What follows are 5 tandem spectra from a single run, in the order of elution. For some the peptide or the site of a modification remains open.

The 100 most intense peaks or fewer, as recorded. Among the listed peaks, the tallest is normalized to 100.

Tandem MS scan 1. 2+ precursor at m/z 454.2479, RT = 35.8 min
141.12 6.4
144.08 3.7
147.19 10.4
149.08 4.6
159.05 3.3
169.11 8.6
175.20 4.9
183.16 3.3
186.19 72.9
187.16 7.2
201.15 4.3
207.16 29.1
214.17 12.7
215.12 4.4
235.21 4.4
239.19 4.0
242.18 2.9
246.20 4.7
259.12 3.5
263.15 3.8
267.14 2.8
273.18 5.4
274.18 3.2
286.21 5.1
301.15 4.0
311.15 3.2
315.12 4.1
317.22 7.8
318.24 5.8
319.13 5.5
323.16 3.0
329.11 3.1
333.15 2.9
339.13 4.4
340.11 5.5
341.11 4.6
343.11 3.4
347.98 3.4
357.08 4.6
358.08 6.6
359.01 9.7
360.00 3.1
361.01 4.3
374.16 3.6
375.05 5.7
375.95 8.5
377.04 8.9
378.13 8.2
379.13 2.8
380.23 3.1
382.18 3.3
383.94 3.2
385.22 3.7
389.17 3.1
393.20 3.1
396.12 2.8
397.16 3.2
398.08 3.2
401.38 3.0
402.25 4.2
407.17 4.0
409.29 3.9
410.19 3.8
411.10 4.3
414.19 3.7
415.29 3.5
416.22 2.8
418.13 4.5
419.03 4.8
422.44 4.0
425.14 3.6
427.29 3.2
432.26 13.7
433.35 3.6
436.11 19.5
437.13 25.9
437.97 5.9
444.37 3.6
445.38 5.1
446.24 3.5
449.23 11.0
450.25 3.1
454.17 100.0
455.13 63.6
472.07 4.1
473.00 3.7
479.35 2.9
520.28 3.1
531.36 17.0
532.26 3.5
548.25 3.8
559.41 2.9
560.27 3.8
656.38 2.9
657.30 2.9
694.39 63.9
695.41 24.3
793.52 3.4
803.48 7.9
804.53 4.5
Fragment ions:
* 147.19 = y1 +K
* 246.20 = y2 +V
* 317.22 = y3 +A
* 432.26 = y4 +D
* 531.36 = y5 +V
* 694.39 = y6 +Y
* 793.52 = y7 +V
* 214.17 = b2 +NV
* 186.19 = a2
* 433.35 = y4 isotope
* 532.26 = y5 isotope
* 695.41 = y6 isotope
Possible peptides:
* NVYVDAVK, almost certain, 99%
Elemental formula: C41H66N10O13
Monoisotopic mass: 906.4811 Da
Error: +0.2 ppm
Share of listed intensity explained: 28%
Backbone bonds with an ion: 7 of 7

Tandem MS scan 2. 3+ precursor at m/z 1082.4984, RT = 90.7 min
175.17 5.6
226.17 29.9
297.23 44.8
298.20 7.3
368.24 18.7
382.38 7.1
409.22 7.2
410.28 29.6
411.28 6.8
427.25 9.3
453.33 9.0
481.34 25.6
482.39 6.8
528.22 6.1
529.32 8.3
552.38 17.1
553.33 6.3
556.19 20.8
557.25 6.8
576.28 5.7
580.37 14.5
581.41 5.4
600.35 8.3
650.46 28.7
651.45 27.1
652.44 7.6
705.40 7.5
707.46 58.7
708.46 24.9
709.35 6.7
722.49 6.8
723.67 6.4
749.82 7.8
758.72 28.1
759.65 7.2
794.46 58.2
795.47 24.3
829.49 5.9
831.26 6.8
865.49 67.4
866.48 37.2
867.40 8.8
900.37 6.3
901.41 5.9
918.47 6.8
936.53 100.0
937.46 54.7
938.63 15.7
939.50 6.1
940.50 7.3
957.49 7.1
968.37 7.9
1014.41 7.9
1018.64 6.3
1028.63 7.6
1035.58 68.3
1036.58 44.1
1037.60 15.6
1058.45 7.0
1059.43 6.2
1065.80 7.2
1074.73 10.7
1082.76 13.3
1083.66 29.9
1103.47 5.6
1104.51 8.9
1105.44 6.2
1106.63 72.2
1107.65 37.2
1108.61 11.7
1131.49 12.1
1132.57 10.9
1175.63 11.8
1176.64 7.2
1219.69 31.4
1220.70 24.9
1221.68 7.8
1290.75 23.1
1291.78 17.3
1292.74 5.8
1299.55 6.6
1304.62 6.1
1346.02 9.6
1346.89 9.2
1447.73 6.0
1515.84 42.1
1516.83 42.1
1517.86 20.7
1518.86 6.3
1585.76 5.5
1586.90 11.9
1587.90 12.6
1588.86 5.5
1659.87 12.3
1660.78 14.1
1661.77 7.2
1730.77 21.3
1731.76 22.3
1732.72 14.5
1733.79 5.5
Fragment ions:
* 175.17 = y1 +R
* 707.46 = y7
* 794.46 = y8 +S
* 865.49 = y9 +A
* 936.53 = y10 +A
* 1035.58 = y11 +V
* 1106.63 = y12 +A
* 1219.69 = y13 +L
* 1290.75 = y14 +A
* 1515.84 = y16 +PQ
* 758.72 = y16++
* 1586.90 = y17 +A
* 1346.02 = y27++
* 427.25 = b3 +FC[+47.9847]Q
* 556.19 = b4 +E
* 831.26 = b6 +FQ
* 968.37 = b7 +H
* 1131.49 = b8 +Y
* 1299.55 = b10 +PA
* 1730.77 = b15
* 918.47 = y10-H2O
* 1018.64 = y11-NH3
* 528.22 = a4
* 1103.47 = a8
* 650.46 = y6 or b10++
* 557.25 = b4 isotope
* 708.46 = y7 isotope
* 795.47 = y8 isotope
* 866.48 = y9 isotope
* 937.46 = y10 isotope
* 1036.58 = y11 isotope
* 1107.65 = y12 isotope
* 1132.57 = b8 isotope
* 1220.70 = y13 isotope
* 1291.78 = y14 isotope
* 1516.83 = y16 isotope
* 1587.90 = y17 isotope
* 1731.76 = b15 isotope
Possible peptides:
* FC[+47.9847]QEFQHYPAM[+15.9949]GGVAPQALAVAASGPGSSFR, less likely, 35%
* other, more likely than not, 65%

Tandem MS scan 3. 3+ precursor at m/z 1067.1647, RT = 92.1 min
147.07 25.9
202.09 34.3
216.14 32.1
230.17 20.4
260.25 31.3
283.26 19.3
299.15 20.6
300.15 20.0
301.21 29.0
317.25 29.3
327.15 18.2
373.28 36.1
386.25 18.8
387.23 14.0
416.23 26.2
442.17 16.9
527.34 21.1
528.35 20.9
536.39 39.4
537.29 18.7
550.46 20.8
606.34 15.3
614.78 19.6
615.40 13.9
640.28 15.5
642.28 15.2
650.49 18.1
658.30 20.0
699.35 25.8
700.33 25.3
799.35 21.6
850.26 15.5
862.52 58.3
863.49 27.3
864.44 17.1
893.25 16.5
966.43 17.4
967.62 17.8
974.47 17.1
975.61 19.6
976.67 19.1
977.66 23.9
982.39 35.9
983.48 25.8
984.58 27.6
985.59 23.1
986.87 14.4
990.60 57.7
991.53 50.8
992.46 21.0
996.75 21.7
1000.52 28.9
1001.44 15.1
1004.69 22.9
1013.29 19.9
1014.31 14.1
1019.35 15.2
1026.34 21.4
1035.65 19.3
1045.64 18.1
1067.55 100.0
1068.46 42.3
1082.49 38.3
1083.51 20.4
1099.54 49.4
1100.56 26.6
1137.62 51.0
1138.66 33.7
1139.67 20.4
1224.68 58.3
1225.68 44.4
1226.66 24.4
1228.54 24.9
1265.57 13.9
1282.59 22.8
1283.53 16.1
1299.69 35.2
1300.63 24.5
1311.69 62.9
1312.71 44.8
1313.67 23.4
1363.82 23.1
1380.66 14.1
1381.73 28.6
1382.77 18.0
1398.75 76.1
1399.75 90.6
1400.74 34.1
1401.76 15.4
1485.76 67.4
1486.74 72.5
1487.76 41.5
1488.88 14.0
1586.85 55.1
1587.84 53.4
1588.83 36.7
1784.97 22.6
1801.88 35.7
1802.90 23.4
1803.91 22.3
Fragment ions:
* 147.07 = y1 +K
* 260.25 = y2 +L
* 373.28 = y3 +L
* 536.39 = y4 +Y
* 699.35 = y5 +M[+31.9898]
* 862.52 = y6 +Y
* 990.60 = y7 +Q
* 1137.62 = y8 +F
* 1224.68 = y9 +S
* 1311.69 = y10 +S
* 1586.85 = y13 +TSS
* 986.87 = y17++
* 202.09 = b2 +NS
* 301.21 = b3 +V
* 416.23 = b4 +D
* 658.30 = b6 +EL
* 1000.52 = b9 +NNN
* 1099.54 = b10 +V
* 550.46 = b10++
* 1228.54 = b11 +E
* 1299.69 = b12 +A
* 650.49 = b12++
* 977.66 = y17-H2O++
* 283.26 = b3-H2O
* 527.34 = b5-H2O
* 640.28 = b6-H2O
* 1282.59 = b12-NH3
* 1380.66 = b13-H2O or y11-H2O
* 1381.73 = b13-NH3 or y11-NH3
* 1398.75 = y11 or b13
* 1485.76 = y12 or b14
* 1801.88 = y15 or b17
* 537.29 = y4 isotope
* 863.49 = y6 isotope
* 1001.44 = b9 isotope
* 1138.66 = y8 isotope
* 1225.68 = y9 isotope
* 1283.53 = b12-NH3 isotope
* 1300.63 = b12 isotope
* 1312.71 = y10 isotope
* 1587.84 = y13 isotope
Possible peptides:
* NSVDELNNNVEAVSQTSSSSFQYM[+31.9898]YLLK, highly likely, 90%
Elemental formula: C136H211N35O52S
Monoisotopic mass: 3198.4663 Da
Error: +1.9 ppm
Share of listed intensity explained: 48%
Backbone bonds with an ion: 19 of 27

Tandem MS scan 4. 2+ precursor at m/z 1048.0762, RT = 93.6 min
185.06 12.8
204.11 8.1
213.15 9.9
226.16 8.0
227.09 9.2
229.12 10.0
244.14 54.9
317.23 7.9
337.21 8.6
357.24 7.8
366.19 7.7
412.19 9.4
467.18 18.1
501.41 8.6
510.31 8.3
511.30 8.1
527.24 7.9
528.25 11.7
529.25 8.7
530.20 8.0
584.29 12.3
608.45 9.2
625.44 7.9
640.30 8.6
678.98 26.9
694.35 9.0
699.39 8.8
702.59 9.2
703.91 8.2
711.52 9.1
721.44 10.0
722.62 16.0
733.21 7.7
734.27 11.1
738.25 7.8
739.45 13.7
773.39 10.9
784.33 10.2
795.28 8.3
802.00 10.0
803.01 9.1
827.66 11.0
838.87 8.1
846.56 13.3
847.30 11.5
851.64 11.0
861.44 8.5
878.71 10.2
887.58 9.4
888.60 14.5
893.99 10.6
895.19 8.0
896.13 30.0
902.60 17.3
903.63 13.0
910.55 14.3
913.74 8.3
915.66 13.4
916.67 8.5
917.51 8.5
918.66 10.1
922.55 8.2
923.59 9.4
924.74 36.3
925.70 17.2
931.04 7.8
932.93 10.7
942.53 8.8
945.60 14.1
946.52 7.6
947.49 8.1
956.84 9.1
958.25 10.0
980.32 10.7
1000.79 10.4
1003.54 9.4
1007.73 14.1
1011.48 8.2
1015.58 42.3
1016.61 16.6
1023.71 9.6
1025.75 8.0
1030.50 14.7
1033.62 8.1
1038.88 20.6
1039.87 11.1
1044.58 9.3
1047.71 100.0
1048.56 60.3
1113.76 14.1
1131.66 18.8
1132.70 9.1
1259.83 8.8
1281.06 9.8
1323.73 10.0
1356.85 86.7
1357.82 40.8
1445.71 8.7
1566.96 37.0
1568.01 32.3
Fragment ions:
* 244.14 = y2 +PK
* 357.24 = y3 +I
* 584.29 = y5 +VQ
* 699.39 = y6 +D
* 846.56 = y7 +F
* 945.60 = y8 +V
* 1044.58 = y9 +V
* 1131.66 = y10 +S
* 1259.83 = y11 +Q
* 1356.85 = y12 +P
* 678.98 = y12++
* 1566.96 = y14 +PL
* 827.66 = y15++ +S
* 213.15 = b2 +LV
* 739.45 = b7
* 226.16 = y2-H2O
* 721.44 = b7-H2O
* 947.49 = b9-NH3
* 1033.62 = b10-H2O
* 501.41 = a5
* 711.52 = a7
* 1132.70 = y10 isotope
* 1357.82 = y12 isotope
* 1568.01 = y14 isotope
Possible peptides:
* LVNN[+0.9840]SPLPQSVVFDVQIPK, about even, 40%
* LVN[+0.9840]NSPLPQSVVFDVQIPK, less likely, 35%
* LVNNSPLPQ[+0.9840]SVVFDVQIPK, less likely, 5%
* other, less likely, 20%
Same sequence; the site is what is uncertain.

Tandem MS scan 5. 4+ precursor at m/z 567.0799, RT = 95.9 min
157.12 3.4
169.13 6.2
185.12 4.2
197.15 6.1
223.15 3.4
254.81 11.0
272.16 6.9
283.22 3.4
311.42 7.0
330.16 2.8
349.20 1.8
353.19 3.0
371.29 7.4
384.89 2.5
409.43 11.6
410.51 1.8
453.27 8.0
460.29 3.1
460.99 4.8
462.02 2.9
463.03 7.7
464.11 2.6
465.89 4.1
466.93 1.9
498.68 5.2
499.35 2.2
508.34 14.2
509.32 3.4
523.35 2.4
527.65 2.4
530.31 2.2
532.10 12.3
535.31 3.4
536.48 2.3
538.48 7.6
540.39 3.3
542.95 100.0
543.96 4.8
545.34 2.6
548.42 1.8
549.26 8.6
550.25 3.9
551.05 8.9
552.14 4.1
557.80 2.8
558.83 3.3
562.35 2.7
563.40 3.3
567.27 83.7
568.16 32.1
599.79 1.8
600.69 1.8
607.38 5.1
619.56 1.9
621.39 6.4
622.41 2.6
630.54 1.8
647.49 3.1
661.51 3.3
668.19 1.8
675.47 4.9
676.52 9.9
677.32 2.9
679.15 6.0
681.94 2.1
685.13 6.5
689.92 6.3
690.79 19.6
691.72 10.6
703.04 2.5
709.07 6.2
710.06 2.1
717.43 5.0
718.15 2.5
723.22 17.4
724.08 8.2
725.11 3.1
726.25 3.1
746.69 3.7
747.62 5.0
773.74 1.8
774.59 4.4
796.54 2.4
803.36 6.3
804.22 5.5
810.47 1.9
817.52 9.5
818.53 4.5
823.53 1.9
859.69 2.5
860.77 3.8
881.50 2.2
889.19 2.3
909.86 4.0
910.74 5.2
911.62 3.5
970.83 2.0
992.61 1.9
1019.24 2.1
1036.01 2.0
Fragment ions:
* 272.16 = y2 +PR
* 371.29 = y3 +V
* 508.34 = y4 +H
* 254.81 = y4++
* 621.39 = y5 +L
* 817.52 = y7 +PV
* 409.43 = y7++
* 689.92 = y12++
* 690.79 = y18+++
* 197.15 = b2 +VP
* 157.12 = y1-H2O
* 169.13 = a2
* 509.32 = y4 isotope
* 622.41 = y5 isotope
* 818.53 = y7 isotope
Possible peptides:
* VPSYTLILPSLELPVLHVPR and a sodium ion in place of a proton (+21.982 Da), position not fixed by the fragments, highly likely, 90%

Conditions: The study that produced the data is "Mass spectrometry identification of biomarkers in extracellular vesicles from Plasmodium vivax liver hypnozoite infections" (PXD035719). The sample: material: plasma extracellular vesicles. Cleavage enzyme: trypsin. Setup: Orbitrap Fusion Lumos, HCD. Expect fragment mass errors of up to 0.5 m/z.